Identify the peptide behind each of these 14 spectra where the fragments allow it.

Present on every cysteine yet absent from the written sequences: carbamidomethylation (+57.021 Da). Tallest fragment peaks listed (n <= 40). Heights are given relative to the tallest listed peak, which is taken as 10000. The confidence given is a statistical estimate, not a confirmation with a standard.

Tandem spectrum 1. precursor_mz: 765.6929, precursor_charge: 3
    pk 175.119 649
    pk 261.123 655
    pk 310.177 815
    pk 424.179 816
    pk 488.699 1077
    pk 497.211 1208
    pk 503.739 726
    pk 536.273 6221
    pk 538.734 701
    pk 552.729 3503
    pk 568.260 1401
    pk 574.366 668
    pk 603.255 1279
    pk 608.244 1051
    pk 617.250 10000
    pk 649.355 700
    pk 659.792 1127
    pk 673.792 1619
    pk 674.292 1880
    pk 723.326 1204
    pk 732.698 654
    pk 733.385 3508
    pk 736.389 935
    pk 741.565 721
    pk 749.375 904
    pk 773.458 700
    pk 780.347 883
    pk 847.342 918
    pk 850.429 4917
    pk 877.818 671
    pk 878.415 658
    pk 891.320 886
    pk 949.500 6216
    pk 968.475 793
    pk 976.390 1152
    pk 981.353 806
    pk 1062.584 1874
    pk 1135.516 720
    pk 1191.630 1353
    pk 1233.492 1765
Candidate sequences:
* HRSIS(ph)GEEQEIVNSLPEYK - 0.55
* HRS(ph)ISGEEQEIVNSLPEYK - 0.40
Localization is not certain.
Matched peaks for the leading candidate: y2 at 310.177; b7 2+ at 424.179; b8 2+ at 488.699; b9-H3PO4 2+ at 503.739; y4 at 536.273; b9 2+ at 552.729; b10-H3PO4 2+ at 568.260; b10-H2O 2+ at 608.244; b10 2+ at 617.250; y5 at 649.355; b11 2+ at 673.792; b11 2+ iso1 at 674.292; b12 2+ at 723.326; y6 at 736.389; b7-H3PO4 at 749.375; b13 2+ at 780.347; b7 at 847.342; y7 at 850.429; b8-H3PO4 at 878.415; y8 at 949.500; b8 at 976.390; y9 at 1062.584; b10-H3PO4 at 1135.516; y10 at 1191.630; b10 at 1233.492

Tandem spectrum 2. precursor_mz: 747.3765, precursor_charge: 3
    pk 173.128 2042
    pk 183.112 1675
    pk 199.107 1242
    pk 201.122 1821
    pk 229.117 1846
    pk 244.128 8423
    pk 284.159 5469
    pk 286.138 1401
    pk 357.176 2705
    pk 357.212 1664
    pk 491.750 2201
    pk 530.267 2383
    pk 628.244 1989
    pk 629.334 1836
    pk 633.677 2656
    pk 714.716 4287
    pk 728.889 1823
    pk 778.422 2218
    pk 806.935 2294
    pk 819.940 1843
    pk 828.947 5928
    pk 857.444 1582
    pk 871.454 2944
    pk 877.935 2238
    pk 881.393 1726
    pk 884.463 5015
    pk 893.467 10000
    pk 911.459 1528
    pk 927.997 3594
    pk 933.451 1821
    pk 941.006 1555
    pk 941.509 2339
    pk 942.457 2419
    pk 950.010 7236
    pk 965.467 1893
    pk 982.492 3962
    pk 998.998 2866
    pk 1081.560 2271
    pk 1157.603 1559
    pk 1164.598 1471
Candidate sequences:
* SGVIETVDDKLKDIVGQT(ph)SR - 0.85
* SGVIETVDDKLKDIVGQTS(ph)R - 0.15
Localization is not certain.
Modified residues: phosphorylation on T18 | Calculated mass: 2239.1097 Da
Matched peaks for the leading candidate: internal TV-CO at 173.128; internal TV-H2O at 183.112; internal TV at 201.122; internal DI at 229.117; b3 at 244.128; b4 at 357.212; y5-H3PO4 at 530.267; y5 at 628.244; y6-H3PO4 at 629.334; precursor-H3PO4 3+ at 714.716; y13-H3PO4 2+ at 728.889; y14-H3PO4 2+ at 778.422; b15 2+ at 806.935; y15-H3PO4 2+ at 828.947; y8-H3PO4 at 857.444; y15 2+ at 877.935; y16-H3PO4 2+ at 893.467; y16-H2O 2+ at 933.451; b18-H3PO4 2+ at 941.006; b18-H3PO4 2+ iso1 at 941.509; y16 2+ at 942.457; y17-H3PO4 2+ at 950.010; y17 2+ at 998.998; b11 at 1157.603

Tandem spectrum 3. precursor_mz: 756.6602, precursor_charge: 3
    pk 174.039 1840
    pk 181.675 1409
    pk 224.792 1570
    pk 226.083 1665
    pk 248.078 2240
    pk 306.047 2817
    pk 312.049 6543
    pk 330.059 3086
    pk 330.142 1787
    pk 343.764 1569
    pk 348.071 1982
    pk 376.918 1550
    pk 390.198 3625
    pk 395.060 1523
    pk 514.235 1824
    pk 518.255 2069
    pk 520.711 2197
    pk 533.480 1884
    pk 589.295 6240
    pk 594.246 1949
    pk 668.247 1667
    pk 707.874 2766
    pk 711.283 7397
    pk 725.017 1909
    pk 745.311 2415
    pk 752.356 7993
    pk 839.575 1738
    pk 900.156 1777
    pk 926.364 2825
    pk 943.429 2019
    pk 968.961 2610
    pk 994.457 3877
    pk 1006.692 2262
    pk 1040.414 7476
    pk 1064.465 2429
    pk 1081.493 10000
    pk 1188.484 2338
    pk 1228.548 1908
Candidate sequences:
* RSNS(ph)SVTNNFSNQYAQDQK - 0.40
* RS(ph)NSSVTNNFSNQYAQDQK - 0.30
* RSNSS(ph)VTNNFSNQYAQDQK - 0.25
Localization is not certain.
Matched peaks for the leading candidate: internal TNN at 330.142; y3 at 390.198; b5-H3PO4 at 514.235; y4 at 518.255; b9 2+ at 520.711; y5 at 589.295; b10 2+ at 594.246; b6 at 711.283; y6 at 752.356; b8 at 926.364; y8 at 994.457; b9 at 1040.414; y9-NH3 at 1064.465; y9 at 1081.493; y10 at 1228.548

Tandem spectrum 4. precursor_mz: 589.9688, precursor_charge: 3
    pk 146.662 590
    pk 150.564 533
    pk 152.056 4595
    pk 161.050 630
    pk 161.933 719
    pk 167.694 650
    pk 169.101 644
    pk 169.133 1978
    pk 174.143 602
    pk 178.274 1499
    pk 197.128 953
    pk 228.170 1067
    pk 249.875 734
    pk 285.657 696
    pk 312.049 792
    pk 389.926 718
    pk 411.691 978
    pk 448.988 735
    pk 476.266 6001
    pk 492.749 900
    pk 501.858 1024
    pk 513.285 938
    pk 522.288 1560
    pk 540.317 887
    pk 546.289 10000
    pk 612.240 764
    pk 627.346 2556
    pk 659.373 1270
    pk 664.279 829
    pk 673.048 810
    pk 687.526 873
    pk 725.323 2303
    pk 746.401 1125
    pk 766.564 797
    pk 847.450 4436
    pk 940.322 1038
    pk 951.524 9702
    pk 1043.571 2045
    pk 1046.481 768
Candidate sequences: no confident match

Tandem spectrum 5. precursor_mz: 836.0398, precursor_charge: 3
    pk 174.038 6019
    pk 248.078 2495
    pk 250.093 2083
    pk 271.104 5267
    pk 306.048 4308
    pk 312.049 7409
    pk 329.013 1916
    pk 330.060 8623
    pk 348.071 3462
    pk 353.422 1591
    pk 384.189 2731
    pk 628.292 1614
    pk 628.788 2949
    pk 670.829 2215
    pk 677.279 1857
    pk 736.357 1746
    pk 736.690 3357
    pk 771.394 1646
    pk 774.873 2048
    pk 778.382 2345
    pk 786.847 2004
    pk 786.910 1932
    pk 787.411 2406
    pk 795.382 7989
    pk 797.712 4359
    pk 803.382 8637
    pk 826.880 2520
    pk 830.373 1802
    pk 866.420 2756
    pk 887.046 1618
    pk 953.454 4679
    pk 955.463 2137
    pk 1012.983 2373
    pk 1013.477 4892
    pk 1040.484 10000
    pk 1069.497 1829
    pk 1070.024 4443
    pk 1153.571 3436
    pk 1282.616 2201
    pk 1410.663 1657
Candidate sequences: unidentified

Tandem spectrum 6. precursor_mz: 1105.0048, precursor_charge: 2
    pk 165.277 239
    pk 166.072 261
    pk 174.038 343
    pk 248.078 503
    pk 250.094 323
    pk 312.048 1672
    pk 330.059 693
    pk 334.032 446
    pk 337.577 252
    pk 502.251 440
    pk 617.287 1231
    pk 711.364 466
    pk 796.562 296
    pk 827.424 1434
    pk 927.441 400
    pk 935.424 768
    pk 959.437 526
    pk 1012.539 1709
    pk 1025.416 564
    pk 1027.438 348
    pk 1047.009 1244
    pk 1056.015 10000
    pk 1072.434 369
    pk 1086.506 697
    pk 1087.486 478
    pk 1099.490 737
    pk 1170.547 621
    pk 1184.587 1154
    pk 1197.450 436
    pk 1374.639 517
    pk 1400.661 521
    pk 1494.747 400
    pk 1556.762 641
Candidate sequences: no reliable match

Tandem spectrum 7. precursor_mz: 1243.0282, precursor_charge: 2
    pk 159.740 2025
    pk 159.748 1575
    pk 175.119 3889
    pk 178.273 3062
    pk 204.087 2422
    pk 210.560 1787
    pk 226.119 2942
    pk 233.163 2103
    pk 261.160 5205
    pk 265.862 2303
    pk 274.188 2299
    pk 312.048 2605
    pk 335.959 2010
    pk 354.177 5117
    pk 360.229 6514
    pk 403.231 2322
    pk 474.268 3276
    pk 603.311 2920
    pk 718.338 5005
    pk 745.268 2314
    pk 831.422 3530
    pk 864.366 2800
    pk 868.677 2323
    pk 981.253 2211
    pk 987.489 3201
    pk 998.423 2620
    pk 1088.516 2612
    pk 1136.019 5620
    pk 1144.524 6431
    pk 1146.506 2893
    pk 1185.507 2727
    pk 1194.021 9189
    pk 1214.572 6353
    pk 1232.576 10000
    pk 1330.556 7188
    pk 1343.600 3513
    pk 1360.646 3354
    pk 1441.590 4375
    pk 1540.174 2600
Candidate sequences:
* IFVMEDEYQGSTSS(ph)IDEAEVR - 0.75
* IFVMEDEYQGSTS(ph)SIDEAEVR - 0.20
Localization is not certain.
Matched peaks for the leading candidate: y1 at 175.119; a2 at 233.163; b2 at 261.160; y2 at 274.188; b3 at 360.229; y3 at 403.231; y4 at 474.268; y5 at 603.311; y6 at 718.338; y7 at 831.422; y8 at 998.423; y10-H3PO4 at 1088.516; y12-H3PO4 at 1232.576; y12 at 1330.556; y13-H3PO4 at 1360.646; y13-NH3 at 1441.590

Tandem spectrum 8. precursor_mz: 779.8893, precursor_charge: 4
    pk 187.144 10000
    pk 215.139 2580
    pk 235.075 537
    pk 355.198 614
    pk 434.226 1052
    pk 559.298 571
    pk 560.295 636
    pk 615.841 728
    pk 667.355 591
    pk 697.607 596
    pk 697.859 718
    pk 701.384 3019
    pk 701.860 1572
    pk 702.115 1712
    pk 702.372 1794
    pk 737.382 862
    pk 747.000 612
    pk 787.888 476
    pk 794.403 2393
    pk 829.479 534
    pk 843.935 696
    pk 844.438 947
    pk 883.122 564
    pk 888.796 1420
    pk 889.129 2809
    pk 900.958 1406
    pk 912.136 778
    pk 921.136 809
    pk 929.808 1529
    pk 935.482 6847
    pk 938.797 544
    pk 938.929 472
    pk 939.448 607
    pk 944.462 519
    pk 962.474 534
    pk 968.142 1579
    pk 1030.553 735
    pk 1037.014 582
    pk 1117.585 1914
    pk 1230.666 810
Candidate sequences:
* TIAS(ph)PQRPLSGQNVNNELSNSKPAVSAEK - 0.95
Modified residues: phosphorylation on S4 | Calculated mass: 3115.5299 Da
Matched peaks: a2 at 187.144; b2 at 215.139; b4-H3PO4 at 355.198; y4 at 434.226; y11 2+ at 559.298; y12 2+ at 615.841; y7 at 701.384; y14 2+ at 737.382; y15 2+ at 794.403; y8 at 829.479; y16 2+ at 843.935; y16 2+ iso1 at 844.438; y25 3+ at 888.796; y25 3+ iso1 at 889.129; y17 2+ at 900.958; y26 3+ at 944.462; y27 3+ at 968.142; y10 at 1030.553; y20 2+ at 1037.014; y11 at 1117.585; y12 at 1230.666

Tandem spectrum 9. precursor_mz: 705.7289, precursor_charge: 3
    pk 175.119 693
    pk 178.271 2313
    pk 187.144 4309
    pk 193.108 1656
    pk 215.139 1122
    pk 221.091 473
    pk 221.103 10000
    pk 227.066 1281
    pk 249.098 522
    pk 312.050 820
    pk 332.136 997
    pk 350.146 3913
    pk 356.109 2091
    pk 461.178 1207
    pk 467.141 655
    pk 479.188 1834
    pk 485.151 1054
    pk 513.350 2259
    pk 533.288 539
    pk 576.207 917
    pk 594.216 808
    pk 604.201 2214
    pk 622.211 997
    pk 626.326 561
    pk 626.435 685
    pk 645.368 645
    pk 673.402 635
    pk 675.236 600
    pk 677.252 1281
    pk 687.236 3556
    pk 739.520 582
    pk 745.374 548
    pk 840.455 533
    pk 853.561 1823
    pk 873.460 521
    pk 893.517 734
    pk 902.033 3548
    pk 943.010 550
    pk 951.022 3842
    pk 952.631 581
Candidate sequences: no reliable match

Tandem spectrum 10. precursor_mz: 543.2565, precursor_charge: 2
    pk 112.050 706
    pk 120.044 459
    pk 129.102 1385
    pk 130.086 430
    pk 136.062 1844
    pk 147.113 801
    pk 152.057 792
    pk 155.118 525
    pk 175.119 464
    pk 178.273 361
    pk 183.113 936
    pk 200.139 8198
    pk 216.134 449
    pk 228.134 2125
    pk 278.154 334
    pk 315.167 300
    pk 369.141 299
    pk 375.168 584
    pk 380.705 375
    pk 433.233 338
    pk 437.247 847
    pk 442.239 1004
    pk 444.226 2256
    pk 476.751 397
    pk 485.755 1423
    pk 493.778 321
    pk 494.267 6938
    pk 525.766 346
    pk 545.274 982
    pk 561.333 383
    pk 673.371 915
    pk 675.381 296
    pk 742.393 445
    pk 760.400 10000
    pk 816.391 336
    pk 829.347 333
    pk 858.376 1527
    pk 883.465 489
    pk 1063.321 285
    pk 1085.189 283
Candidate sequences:
* NISKT(ph)PSMK - 0.70
* NISKTPS(ph)MK - 0.30
Localization is not certain.
Matched peaks for the leading candidate: y1-H2O at 129.102; y1-NH3 at 130.086; y1 at 147.113; a2 at 200.139; internal SK at 216.134; b2 at 228.134; y2 at 278.154; b3 at 315.167; y7-H3PO4 2+ at 380.705; y8-H3PO4 2+ at 437.247; y4-H2O at 444.226; precursor-H3PO4 2+ at 494.267; y5-H3PO4 at 545.274; y6-H3PO4 at 673.371; y7-H3PO4 at 760.400; y7 at 858.376

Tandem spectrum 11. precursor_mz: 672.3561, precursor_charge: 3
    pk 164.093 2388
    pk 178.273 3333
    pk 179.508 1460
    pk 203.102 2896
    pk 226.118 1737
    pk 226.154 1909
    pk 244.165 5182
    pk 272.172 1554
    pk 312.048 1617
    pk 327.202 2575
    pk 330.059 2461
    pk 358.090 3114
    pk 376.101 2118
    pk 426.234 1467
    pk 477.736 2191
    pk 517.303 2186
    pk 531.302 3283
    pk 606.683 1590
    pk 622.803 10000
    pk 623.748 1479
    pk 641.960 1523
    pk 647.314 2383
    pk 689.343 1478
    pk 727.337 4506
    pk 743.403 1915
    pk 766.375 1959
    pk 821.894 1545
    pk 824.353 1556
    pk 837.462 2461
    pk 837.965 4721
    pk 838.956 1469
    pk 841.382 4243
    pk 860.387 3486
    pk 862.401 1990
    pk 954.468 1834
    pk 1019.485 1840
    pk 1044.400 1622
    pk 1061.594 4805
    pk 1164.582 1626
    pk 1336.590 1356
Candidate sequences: no peptide assigned

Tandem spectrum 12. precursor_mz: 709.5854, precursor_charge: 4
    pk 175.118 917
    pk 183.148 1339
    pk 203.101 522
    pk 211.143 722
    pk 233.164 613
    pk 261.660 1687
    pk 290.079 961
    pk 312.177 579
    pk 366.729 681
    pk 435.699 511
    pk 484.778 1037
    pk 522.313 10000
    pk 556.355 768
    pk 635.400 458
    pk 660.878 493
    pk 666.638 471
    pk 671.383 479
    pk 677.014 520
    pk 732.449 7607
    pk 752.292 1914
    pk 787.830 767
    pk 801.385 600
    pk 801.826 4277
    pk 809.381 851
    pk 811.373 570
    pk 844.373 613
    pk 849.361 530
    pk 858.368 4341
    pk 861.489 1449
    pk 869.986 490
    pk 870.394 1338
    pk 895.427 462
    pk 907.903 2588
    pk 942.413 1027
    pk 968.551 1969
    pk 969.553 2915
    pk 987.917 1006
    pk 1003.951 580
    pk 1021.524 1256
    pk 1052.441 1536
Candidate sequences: none found

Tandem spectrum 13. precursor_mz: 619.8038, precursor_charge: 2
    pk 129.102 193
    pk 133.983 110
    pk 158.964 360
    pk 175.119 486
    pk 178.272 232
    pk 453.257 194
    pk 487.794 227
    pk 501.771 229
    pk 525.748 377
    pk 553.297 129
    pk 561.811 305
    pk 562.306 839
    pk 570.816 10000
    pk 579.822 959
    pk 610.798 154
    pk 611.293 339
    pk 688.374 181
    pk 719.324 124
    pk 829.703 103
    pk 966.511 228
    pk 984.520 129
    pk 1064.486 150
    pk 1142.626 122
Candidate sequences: no confident match

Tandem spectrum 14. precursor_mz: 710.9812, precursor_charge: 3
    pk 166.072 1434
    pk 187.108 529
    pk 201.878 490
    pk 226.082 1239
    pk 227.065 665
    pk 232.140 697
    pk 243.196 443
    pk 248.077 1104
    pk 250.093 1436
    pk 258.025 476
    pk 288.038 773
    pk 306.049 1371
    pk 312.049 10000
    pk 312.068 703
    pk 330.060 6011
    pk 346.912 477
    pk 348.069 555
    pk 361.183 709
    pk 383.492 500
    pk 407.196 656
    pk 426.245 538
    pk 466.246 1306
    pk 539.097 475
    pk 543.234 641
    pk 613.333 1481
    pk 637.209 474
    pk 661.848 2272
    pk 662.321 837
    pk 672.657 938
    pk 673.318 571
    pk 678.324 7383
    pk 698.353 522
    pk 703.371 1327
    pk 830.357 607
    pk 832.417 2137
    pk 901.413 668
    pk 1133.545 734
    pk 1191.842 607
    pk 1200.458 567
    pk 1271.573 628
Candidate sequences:
* RSS(ph)IGSQDSSDVEDVKEGR - 0.40
* RS(ph)SIGSQDSSDVEDVKEGR - 0.40
* RSSIGS(ph)QDSSDVEDVKEGR - 0.10
Localization is not certain.
Matched peaks for the leading candidate: y2 at 232.140; y3 at 361.183; b8-H3PO4 2+ at 407.196; b4-H3PO4 at 426.245; y8 2+ at 466.246; precursor-H3PO4 3+ at 678.324; b7-H3PO4 at 698.353; y6 at 703.371; y7 at 832.417; b17-H3PO4 2+ at 901.413; y10 at 1133.545; b11 at 1200.458

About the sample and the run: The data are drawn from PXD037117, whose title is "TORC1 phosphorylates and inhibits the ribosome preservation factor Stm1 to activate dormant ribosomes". Species listed for the study: Saccharomyces cerevisiae and Homo sapiens. Acquisition instrument: Orbitrap Fusion Lumos.